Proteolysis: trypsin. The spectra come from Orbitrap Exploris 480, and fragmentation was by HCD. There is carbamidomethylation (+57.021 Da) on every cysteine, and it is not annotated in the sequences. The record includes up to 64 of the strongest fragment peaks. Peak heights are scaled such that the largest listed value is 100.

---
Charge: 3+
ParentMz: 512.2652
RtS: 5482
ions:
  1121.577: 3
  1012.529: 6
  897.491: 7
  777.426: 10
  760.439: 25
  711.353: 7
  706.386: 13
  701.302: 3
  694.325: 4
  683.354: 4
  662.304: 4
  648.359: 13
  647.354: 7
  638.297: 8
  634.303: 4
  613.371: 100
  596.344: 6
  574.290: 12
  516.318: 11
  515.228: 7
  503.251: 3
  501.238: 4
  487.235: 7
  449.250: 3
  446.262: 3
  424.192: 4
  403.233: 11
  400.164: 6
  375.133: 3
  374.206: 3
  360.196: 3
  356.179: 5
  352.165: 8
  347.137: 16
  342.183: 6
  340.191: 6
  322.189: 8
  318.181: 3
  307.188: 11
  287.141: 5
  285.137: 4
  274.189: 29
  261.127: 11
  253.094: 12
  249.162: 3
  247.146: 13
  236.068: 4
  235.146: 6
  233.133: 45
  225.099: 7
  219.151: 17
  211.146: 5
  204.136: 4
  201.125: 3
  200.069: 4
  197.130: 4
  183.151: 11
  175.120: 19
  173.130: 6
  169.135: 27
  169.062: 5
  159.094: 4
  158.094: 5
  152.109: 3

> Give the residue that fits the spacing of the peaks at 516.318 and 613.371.
Observed 97.053, residue mass 97.053, matched to proline (P).

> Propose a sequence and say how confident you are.
#1 M[+15.9949]IYVDHFPIEVR 0.99

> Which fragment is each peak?
158.094 (y1-17); 175.120 (y1); 183.151 (int(PI-28)); 197.130 (b2-64); 211.146 (int(PI)); 225.099 (int(DH-28)); 233.133 (a2); 253.094 (int(DH)); 261.127 (b2); 274.189 (y2); 285.137 (int(HF)); 307.188 (y5(2+)); 340.191 (int(PIE)); 352.165 (int(VDH)); 360.196 (b3-64); 400.164 (int(DHF)); 403.233 (y3); 424.192 (b3); 449.250 (y7(2+)); 501.238 (b8-18(2+)); 515.228 (int(YVDH)); 516.318 (y4); 574.290 (b5-64); 596.344 (y5-17); 613.371 (y5); 638.297 (b5); 711.353 (b6-64); 760.439 (y6); 897.491 (y7); 1012.529 (y8)

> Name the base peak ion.
m/z 613.371 is due to y5, that is, the last 5 residues (PIEVR), charge 1+.